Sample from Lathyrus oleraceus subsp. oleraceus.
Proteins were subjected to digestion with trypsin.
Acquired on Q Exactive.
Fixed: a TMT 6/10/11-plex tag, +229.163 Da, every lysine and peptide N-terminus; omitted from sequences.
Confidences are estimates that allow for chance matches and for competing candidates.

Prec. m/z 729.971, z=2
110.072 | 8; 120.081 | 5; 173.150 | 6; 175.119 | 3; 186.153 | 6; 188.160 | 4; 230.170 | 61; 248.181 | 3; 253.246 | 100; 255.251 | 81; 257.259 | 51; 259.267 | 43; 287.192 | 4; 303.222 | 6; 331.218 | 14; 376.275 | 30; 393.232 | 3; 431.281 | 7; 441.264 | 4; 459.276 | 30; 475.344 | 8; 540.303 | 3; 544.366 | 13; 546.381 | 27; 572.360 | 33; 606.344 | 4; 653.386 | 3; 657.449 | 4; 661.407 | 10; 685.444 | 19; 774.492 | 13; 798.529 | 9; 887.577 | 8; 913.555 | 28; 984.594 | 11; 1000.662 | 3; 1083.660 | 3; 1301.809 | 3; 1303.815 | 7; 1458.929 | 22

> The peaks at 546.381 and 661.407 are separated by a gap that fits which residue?
Subtraction gives 115.026, which matches the residue mass of aspartate (D) (115.027).

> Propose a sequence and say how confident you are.
1. TQLILDAVK	99%

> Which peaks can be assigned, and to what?
230.170 tag ion
303.222 a1
331.218 b1
376.275 y1
431.281 a2
441.264 b2-H2O
459.276 b2
475.344 y2
544.366 a3
546.381 y3
572.360 b3
657.449 a4
661.407 y4
685.444 b4
774.492 y5
798.529 b5
887.577 y6
913.555 b6
984.594 b7
1000.662 y7
1083.660 b8
1458.929 precursor